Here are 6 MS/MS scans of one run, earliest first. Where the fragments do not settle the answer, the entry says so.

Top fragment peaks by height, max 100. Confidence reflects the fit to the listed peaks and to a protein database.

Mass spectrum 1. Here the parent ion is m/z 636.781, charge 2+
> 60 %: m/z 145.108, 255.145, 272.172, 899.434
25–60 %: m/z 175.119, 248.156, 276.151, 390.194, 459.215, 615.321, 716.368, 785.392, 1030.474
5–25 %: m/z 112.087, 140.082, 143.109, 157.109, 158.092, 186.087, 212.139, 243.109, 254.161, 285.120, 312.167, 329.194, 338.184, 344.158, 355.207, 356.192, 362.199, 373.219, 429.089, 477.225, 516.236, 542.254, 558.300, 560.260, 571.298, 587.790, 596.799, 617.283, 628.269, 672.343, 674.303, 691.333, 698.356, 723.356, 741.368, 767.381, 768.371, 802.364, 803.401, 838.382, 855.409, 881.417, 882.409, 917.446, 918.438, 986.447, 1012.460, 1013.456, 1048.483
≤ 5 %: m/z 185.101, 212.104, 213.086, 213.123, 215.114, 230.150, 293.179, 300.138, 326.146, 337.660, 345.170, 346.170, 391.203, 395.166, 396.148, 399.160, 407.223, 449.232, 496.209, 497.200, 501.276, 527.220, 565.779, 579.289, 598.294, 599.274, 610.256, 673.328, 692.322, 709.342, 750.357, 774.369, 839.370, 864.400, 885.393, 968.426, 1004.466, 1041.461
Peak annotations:
m/z 255.15: y2-NH3
m/z 272.17: y2
m/z 899.43: y9-H3PO4
m/z 145.11: whole tag
m/z 175.12: y1
m/z 615.32: y6
m/z 276.15: b1
m/z 459.22: b3-H3PO4
m/z 785.39: y8-H3PO4
m/z 716.37: y7
m/z 248.16: a1
m/z 390.19: b2
m/z 587.79: p-H3PO4^2
m/z 158.09: y1-NH3
m/z 802.36: b7-H3PO4
m/z 558.30: y5
m/z 674.30: b6-H3PO4
m/z 356.19: y3-NH3
m/z 373.22: y3
m/z 617.28: b5-H3PO4
m/z 112.09: imm(R-NH3)
m/z 698.36: y7-H2O
m/z 560.26: b4-H3PO4
m/z 344.16: internal TGGQ
m/z 362.20: a2
m/z 355.21: y3-H2O
m/z 254.16: y2-H2O
m/z 186.09: internal GQ
m/z 243.11: internal GGQ
m/z 157.11: y1-H2O
m/z 628.27: p-NH3^2
m/z 501.28: y4
m/z 391.20: b2 iso1
m/z 598.29: y6-NH3
ID: (+144.10)-MNS(+79.97)TGGQTPR
Reliability: 0.80
Could also be: (+144.10)-MNST(+79.97)GGQTPR (prob. 0.20)

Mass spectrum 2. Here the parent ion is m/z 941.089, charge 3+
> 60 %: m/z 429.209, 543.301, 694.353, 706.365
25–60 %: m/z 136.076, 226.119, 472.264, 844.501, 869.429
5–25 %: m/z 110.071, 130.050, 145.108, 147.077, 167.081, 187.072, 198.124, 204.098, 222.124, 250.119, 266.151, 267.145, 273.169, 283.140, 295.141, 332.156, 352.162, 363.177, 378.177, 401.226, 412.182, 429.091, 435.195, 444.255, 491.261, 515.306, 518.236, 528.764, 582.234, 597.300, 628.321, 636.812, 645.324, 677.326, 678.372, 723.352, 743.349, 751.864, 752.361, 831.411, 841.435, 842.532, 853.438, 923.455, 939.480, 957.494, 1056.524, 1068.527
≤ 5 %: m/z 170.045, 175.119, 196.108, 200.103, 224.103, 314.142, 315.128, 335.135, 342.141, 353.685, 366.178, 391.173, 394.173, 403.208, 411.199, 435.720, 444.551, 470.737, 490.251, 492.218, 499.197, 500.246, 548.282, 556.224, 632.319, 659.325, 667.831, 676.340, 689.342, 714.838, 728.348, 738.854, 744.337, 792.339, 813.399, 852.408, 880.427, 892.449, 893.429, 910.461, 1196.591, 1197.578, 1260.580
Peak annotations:
m/z 694.35: y7
m/z 706.37: b5
m/z 429.21: y4
m/z 543.30: b4
m/z 226.12: internal PQ
m/z 869.43: b6
m/z 472.26: b3
m/z 136.08: imm(Y)
m/z 283.14: internal PQG
m/z 1056.52: y10
m/z 628.32: internal PQHPPA
m/z 678.37: a5
m/z 401.23: b2
m/z 412.18: y4-NH3
m/z 273.17: b1
m/z 204.10: y2
m/z 147.08: y1
m/z 743.35: y14^2
m/z 831.41: y8
m/z 528.76: y10^2
m/z 198.12: internal PQ-CO
m/z 1068.53: b8
m/z 187.07: y2-NH3
m/z 677.33: y7-NH3
m/z 491.26: internal PPAPQ
m/z 130.05: y1-NH3
m/z 841.44: a6
m/z 266.15: internal PPA
m/z 363.18: internal PQH
m/z 110.07: imm(H)
m/z 145.11: whole tag
m/z 597.30: y6
m/z 515.31: a4
m/z 332.16: y3
m/z 1260.58: y12
m/z 500.25: y5
m/z 1196.59: y12-CH4SO
m/z 315.13: y3-NH3
m/z 200.10: internal QA
m/z 314.14: y3-H2O
m/z 411.20: y4-H2O
m/z 548.28: internal PPAPQG
m/z 689.34: b5-NH3
m/z 403.21: internal HPPA
m/z 852.41: b6-NH3
m/z 1197.58: y12-CH4SO iso1
ID: (+144.10)-QQAAYYAQTS(+79.97)PQGM(+15.99)PQHPPAPQGQ
Reliability: 0.65
Could also be: (+144.10)-QQAAYYAQT(+79.97)SPQGM(+15.99)PQHPPAPQGQ (prob. 0.30)

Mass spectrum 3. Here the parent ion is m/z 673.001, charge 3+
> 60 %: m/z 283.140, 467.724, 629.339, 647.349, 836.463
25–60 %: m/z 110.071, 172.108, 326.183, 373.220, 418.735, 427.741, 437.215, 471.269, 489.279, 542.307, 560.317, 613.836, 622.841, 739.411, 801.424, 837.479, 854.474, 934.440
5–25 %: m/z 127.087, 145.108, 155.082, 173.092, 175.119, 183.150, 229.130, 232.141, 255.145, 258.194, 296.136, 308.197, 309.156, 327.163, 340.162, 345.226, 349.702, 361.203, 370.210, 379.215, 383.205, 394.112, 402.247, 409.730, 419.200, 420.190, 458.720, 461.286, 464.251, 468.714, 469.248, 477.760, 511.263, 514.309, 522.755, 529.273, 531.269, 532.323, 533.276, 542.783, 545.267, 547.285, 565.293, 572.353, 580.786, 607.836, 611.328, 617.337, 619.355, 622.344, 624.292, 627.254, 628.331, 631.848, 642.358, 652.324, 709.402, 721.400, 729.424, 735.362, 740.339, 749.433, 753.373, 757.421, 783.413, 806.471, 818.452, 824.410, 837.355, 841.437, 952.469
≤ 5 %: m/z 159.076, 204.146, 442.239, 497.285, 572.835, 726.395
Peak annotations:
m/z 647.35: b6
m/z 629.34: b6-H2O
m/z 836.46: y8-H3PO4
m/z 283.14: internal PGQ
m/z 467.72: y8^2
m/z 437.22: internal PGPGQ
m/z 560.32: b5
m/z 373.22: y3
m/z 801.42: b8
m/z 542.31: b5-H2O
m/z 739.41: y7-H3PO4
m/z 837.48: y8-H3PO4 iso1
m/z 934.44: y8
m/z 418.74: y8-H3PO4^2
m/z 489.28: b4
m/z 471.27: b4-H2O
m/z 419.20: y7^2
m/z 232.14: b1
m/z 155.08: internal PG
m/z 619.36: a6
m/z 402.25: b3
m/z 340.16: internal GPGQ
m/z 783.41: b8-H2O
m/z 175.12: y1
m/z 529.27: y5-H3PO4
m/z 145.11: whole tag
m/z 345.23: b2
m/z 309.16: internal PGPG
m/z 740.34: y6
m/z 642.36: y6-H3PO4
m/z 627.25: y5
m/z 532.32: a5
m/z 127.09: internal PG-CO
m/z 458.72: y8-H2O^2
m/z 308.20: internal PPL
m/z 461.29: a4
m/z 370.21: y7-H3PO4^2
m/z 442.24: y4-H3PO4
m/z 204.15: a1
m/z 159.08: internal SA
m/z 726.40: b7-H2O
ID: (+144.10)-SLGSASPGPGQPPLSS(+79.97)PTR
Reliability: 0.65
Could also be: (+144.10)-SLGSASPGPGQPPLS(+79.97)SPTR (prob. 0.35)

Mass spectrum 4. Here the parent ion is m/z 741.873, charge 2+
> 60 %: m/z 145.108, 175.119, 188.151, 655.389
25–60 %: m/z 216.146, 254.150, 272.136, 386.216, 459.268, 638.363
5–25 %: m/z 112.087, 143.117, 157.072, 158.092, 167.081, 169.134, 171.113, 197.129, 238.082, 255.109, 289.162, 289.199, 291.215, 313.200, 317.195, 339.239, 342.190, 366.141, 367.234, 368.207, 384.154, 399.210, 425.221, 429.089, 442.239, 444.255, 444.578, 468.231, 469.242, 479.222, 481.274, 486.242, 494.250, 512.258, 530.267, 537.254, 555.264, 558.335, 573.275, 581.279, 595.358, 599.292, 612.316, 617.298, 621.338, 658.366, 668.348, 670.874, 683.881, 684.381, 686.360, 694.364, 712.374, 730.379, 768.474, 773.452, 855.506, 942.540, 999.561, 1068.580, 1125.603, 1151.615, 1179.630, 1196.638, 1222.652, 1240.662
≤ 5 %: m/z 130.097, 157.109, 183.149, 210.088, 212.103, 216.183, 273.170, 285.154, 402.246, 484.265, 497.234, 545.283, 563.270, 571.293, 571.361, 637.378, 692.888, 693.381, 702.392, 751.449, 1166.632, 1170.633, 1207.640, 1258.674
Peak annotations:
m/z 655.39: y6
m/z 145.11: whole tag
m/z 175.12: y1
m/z 188.15: a1
m/z 216.15: b1
m/z 272.14: y2-NH3
m/z 254.15: internal PVG
m/z 638.36: y6-NH3
m/z 386.22: b3-H3PO4
m/z 459.27: y4
m/z 855.51: y8
m/z 768.47: y7
m/z 169.13: internal PV-CO
m/z 158.09: y1-NH3
m/z 289.16: y2
m/z 442.24: y4-NH3
m/z 367.23: internal LPVG
m/z 197.13: internal PV
m/z 112.09: imm(R-NH3)
m/z 143.12: internal GI-CO
m/z 317.20: b2
m/z 558.34: y5
m/z 942.54: y9
m/z 617.30: b6-H3PO4
m/z 999.56: y10
m/z 730.38: b7-H3PO4
m/z 1068.58: y11-H3PO4
m/z 289.20: a2
m/z 481.27: internal PVGIN
m/z 530.27: b5-H3PO4
m/z 171.11: internal GI
m/z 693.38: p-H3PO4^2 iso1
m/z 402.25: y3
m/z 692.89: p-H3PO4^2
m/z 285.15: internal GIN
m/z 751.45: y7-NH3
m/z 157.11: y1-H2O
ID: (+144.10)-ATS(+79.97)GSSLPVGINR
Reliability: 0.98
Could also be: n/a
Modifications: an iTRAQ 4-plex tag on the N-terminus and phosphorylation on S3; Calculated monoisotopic mass: 1481.7361 Da; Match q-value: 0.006

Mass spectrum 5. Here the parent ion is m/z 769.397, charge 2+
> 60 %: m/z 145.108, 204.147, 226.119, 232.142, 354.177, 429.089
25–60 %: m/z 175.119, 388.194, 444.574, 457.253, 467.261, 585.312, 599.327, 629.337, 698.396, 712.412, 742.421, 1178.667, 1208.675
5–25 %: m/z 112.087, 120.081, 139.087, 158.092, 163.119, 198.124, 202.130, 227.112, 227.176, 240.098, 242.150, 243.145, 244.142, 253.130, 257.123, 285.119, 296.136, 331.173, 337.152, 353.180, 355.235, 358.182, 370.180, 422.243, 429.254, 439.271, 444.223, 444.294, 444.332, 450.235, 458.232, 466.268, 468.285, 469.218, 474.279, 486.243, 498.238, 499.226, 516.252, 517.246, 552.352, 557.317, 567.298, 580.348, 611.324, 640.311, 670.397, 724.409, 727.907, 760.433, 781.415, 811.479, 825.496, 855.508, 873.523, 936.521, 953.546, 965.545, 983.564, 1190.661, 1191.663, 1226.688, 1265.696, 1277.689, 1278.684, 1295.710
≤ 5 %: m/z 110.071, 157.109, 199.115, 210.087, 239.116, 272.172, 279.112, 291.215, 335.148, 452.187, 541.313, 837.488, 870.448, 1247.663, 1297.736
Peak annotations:
m/z 232.14: b1
m/z 145.11: whole tag
m/z 204.15: a1
m/z 354.18: internal PQQ
m/z 585.31: b4
m/z 175.12: y1
m/z 457.25: b3
m/z 629.34: y6-H3PO4
m/z 698.40: b5
m/z 388.19: y4-H3PO4
m/z 467.26: internal PQQL
m/z 742.42: y7-H3PO4
m/z 1178.67: b10-H2O
m/z 1208.68: y11-H3PO4
m/z 1265.70: b11-H3PO4
m/z 516.25: y5-H3PO4
m/z 855.51: y8-H3PO4
m/z 158.09: y1-NH3
m/z 429.25: a3
m/z 811.48: b6
m/z 112.09: imm(R-NH3)
m/z 580.35: internal PQQLL
m/z 355.24: internal QLL
m/z 983.56: y9-H3PO4
m/z 244.14: y2-H3PO4
m/z 670.40: a5
m/z 557.32: a4
m/z 567.30: b4-H2O
m/z 517.25: y5-H3PO4 iso1
m/z 331.17: y3-H3PO4
m/z 157.11: y1-H2O
ID: (+144.10)-SPQQLLLQGSS(+79.97)R
Reliability: 0.85
Could also be: (+144.10)-SPQQLLLQGS(+79.97)SR (prob. 0.10)
Modifications: an iTRAQ 4-plex tag on the N-terminus and phosphorylation on S11; Calculated monoisotopic mass: 1536.7783 Da

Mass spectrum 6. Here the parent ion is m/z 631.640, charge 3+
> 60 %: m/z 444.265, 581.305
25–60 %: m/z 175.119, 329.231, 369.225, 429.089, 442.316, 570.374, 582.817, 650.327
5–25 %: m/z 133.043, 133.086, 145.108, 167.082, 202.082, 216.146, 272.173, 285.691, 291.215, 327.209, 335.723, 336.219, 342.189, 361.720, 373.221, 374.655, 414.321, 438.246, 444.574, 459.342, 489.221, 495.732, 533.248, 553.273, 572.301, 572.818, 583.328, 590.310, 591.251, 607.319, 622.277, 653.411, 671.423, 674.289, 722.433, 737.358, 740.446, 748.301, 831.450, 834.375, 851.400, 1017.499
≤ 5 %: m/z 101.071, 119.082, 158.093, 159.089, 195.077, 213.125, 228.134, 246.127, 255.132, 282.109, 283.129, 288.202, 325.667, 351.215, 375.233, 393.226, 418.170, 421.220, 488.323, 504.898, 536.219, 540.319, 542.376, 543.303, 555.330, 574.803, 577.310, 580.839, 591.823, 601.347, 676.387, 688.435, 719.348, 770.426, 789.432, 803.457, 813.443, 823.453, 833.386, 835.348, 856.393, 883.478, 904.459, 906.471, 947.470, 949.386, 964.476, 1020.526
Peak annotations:
m/z 369.23: y3
m/z 442.32: b3
m/z 650.33: y6-H3PO4
m/z 570.37: b4
m/z 175.12: y1
m/z 329.23: b2
m/z 133.04: imm(C(cam))
m/z 653.41: b5-H2O
m/z 438.25: y4-H3PO4
m/z 553.27: y5-H3PO4
m/z 748.30: y6
m/z 374.66: y6^2
m/z 737.36: y7-H3PO4
m/z 851.40: y8-H3PO4
m/z 671.42: b5
m/z 414.32: a3
m/z 831.45: b6
m/z 145.11: whole tag
m/z 272.17: y2
m/z 216.15: b1
m/z 325.67: y6-H3PO4^2
m/z 813.44: b6-H2O
m/z 949.39: y8
m/z 803.46: a6
m/z 158.09: y1-NH3
m/z 351.22: y3-H2O
m/z 536.22: y4
m/z 542.38: a4
m/z 418.17: y7^2
m/z 101.07: imm(Q)
m/z 964.48: y9-H3PO4
ID: (+144.10)-ALIQTC(+57.02)LNSPDS(+79.97)PPR
Reliability: 0.99
Could also be: n/a
Modifications: an iTRAQ 4-plex tag on the N-terminus, carbamidomethylation on C6 and phosphorylation on S12; Calculated monoisotopic mass: 1891.8985 Da; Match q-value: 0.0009

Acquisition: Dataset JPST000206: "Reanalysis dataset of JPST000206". This one is from Homo sapiens. IMAC phosphopeptide enrichment, iTRAQ labelling (metastatic 116/117, parent 114/115), SCX fractionation, reversed-phase LC-MS/MS on LTQ Orbitrap Velos with HCD or CID fragmentation. Sample details: strain: HCT116; material: cells; extract: IMAC phosphopeptide enrichment; itraq mix: metastatic clone (116, 117) and non-metastatic parent clone (114, 115). Cleavage enzyme: trypsin. Instrument of acquisition: LTQ Orbitrap Velos.